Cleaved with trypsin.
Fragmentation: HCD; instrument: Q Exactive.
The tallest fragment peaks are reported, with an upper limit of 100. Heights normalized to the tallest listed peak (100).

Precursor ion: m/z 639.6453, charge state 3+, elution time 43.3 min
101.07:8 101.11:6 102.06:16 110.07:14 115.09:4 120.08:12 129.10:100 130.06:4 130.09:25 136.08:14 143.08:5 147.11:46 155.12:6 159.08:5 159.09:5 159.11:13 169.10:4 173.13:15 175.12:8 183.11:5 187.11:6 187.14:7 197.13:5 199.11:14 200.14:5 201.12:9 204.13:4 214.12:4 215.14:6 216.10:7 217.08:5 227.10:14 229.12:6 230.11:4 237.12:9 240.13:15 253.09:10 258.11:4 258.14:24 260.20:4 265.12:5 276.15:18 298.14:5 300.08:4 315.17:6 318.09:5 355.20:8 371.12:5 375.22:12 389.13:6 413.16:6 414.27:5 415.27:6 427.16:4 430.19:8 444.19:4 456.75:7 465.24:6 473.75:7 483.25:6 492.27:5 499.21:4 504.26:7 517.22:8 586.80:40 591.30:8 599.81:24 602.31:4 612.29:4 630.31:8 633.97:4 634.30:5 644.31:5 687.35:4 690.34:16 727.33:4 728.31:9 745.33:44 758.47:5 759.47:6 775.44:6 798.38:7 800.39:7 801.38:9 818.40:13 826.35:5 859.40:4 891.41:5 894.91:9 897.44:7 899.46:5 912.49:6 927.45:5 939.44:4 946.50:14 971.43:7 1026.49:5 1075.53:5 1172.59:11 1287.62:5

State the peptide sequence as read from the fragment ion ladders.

The neutral mass calculated from the precursor m/z 639.6453 and charge 3+ is 1915.914 Da.

y ions: C-terminus first, starting mass water plus a proton (19.018):
y1 147.11: +128.09 = K
y2 276.15: +129.04 = E
y3 375.22: +99.07 = V
y4 504.26: +129.04 = E
y5 690.34: +186.08 = W
y6 818.40: +128.06 = Q
y7 946.50: +128.10 = K
y8 1075.53: +129.03 = E
y9 1172.59: +97.06 = P
y10 1287.62: +115.03 = D
Intact peptide (MH+) less the final y ion: 629.30 = a stretch that the mass alone does not identify

b series, read from the N-terminus, starting from a proton (1.007):
b2 200.14: +199.13 = tentatively A + K, order unknown
b3 315.17: +115.03 = D
b4 430.19: +115.02 = D
b5 517.22: +87.03 = S
b6 630.31: +113.09 = L/I
b7 745.33: +115.02 = D
b9 971.43: +226.10 = tentatively E + P, order unknown

The steps fix [199.13 Da]DDSLDPEKQWEVEK, where a mass stands for residues that they leave open. Any L could be I.

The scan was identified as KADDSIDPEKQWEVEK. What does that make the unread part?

- KA: calculated 199.132, observed 199.13
Calculated mass 1915.916 Da; observed 1915.914 Da.

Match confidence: very high
Ion assignments: y(1)-18 129.10, y(1) 147.11, b(7) 745.33, y(9)^2+ 586.80, y(1)-17 130.09, y(2)-18 258.14, y(2) 276.15, y(5) 690.34, Imm-E 102.06, SI-28 internal 173.13, PE internal 227.10, PE-28 internal 199.11, y(7) 946.50, y(6) 818.40, y(3) 375.22, y(9) 1172.59, y(6)-17 801.38, SI internal 201.12, b(7)-17 728.31, y(15)^2+ 894.91, b(4) 430.19, Imm-Q 101.07, PEK internal 355.20, b(6) 630.31, b(5) 517.22, y(6)-18 800.39, b(9) 971.43, y(7)^2+ 473.75, PEKQWE internal 798.38, y(4) 504.26, b(4)-17 413.16, PEKQ internal 483.25, b(3) 315.17, y(7)-17^2+ 465.24, ID internal 229.12, a(1) 101.11, ADDS internal 389.13, Imm-W 159.09, y(10) 1287.62, b(2)-17 183.11, b(2) 200.14, precursor-17^3+ M+1 634.30, y(10)^2+ 644.31, DDS internal 318.09, y(8) 1075.53, b(7)-18 727.33, b(5)-18 499.21, b(6)-18 612.29, y(14)^2+ 859.40, DDS-18 internal 300.08, a(6) 602.31, QWE internal 444.19, precursor-17^3+ 633.97